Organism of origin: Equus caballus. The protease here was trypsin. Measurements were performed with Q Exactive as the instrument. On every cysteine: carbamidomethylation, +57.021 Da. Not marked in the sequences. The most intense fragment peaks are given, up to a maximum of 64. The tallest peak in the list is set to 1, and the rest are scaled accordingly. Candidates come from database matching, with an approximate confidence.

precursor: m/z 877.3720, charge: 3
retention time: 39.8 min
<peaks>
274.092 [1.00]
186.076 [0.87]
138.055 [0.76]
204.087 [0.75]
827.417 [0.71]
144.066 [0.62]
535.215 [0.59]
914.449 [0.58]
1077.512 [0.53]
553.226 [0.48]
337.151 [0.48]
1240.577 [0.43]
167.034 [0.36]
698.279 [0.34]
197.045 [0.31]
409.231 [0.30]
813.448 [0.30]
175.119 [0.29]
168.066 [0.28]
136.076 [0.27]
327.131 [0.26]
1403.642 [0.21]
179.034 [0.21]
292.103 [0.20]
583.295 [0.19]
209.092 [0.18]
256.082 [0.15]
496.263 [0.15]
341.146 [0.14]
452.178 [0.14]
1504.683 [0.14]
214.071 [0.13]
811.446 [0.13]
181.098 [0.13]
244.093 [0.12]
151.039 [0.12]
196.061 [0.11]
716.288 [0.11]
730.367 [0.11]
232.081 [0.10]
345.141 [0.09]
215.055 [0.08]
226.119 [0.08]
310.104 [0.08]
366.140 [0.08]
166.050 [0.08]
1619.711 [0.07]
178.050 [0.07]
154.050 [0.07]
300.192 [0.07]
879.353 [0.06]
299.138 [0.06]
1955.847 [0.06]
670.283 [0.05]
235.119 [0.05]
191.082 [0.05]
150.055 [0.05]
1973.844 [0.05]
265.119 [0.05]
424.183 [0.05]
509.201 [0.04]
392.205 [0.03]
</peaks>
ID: unidentified